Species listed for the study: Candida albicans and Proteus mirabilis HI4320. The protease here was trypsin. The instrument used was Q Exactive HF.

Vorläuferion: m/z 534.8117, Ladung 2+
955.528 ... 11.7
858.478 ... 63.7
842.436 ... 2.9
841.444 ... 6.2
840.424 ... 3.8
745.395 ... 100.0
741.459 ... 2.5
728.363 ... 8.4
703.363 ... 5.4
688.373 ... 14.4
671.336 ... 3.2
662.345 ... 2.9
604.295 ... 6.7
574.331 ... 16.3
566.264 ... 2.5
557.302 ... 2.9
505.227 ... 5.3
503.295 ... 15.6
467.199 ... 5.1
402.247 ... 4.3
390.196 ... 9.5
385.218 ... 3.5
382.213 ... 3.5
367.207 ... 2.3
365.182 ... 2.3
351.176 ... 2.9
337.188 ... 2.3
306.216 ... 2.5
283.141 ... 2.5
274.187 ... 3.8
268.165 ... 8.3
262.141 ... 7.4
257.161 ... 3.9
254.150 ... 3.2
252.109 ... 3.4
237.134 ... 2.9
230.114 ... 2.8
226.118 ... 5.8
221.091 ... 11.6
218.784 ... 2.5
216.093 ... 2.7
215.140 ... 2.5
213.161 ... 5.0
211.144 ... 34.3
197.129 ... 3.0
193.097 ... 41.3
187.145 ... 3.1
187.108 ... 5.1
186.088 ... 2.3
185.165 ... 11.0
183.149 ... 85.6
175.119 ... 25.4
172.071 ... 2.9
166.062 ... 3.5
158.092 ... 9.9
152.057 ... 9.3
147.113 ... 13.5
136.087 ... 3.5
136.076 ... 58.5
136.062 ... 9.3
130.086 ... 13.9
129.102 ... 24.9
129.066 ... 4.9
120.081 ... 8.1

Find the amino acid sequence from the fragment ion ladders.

The precursor, m/z 534.8117 with charge state 2+, has neutral mass 1067.609 Da.

y ions: C-terminus first, starting mass water plus a proton (19.018):
y1 175.119: +156.101 = R
y2 274.187: +99.068 = V
y3 402.247: +128.060 = Q
y4 503.295: +101.048 = T
y5 574.331: +71.036 = A
y6 688.373: +114.042 = N
y7 745.395: +57.022 = G
y8 858.478: +113.083 = L/I
y9 955.528: +97.050 = P
Remaining mass between the last y ion and MH+: 113.09 = L/I

Result: LPLGNATQVR, 1067.609 Da (calculated). The masses do not tell L from I, so that choice is not read from the ladders.

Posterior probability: 0.99
Peak labels:
mz,ion
175.119,y1
274.187,y2
402.247,y3
503.295,y4
574.331,y5
688.373,y6
745.395,y7
858.478,y8
955.528,y9
211.144,b2
158.092,y1-NH3
257.161,y2-NH3
385.218,y3-NH3
557.302,y5-NH3
728.363,y7-NH3
841.444,y8-NH3
306.216,b3-H2O
183.149,a2
172.071,internal-GN
186.088,internal-NA
230.114,internal-TQ
268.165,internal-PLG
Looks chimeric with: GYVLTNNHVVDGADK, charge 3, m/z 534.60; its peaks: y1 147.113, b2 221.091, y2 262.141, y4 390.196, y5 505.227, y6 604.295, y7 703.363, y8 840.424